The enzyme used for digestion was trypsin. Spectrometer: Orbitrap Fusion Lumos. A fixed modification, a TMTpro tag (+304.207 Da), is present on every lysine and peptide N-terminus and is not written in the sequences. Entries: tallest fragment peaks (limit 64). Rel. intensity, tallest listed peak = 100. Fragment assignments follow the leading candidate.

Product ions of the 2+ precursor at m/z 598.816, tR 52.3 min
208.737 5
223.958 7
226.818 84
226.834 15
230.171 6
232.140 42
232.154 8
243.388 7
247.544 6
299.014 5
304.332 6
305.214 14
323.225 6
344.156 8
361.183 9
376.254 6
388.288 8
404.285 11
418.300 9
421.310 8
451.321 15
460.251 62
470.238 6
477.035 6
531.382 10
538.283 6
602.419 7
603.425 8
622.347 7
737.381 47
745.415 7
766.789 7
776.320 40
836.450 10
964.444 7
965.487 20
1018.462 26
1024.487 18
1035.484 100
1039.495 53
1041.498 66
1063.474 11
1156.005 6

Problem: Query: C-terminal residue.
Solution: Arginine, written R.

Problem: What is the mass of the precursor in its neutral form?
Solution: Subtract 1.00728 from the m/z and multiply the result by 2: 1195.617 Da.

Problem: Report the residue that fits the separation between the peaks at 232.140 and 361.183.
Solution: It works out to 129.043, which fits glutamate (E) (residue mass 129.043).

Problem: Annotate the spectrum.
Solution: 232.140 is y2+ +GR, 361.183 is y3+ +E, 460.251 is y4+ +V, 404.285 is b1+ +V, 622.347 is b2+ +W[+31.9898], 737.381 is b3+ +D, 836.450 is b4+ +V, 965.487 is b5+ +E, 344.156 is y3-NH3+, 776.320 is y6-NH3+, 305.214 is cleaved tag

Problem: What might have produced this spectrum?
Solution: VW[+31.9898]DVEGR, 90%

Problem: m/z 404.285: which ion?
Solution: The peak at m/z 404.285 is the ion b1+, which here means the first residue (V), charge 1+.

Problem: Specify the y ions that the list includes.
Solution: y2, y3 and y4.

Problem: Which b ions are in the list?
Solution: b1, b2, b3, b4 and b5.

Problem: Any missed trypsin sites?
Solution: Zero.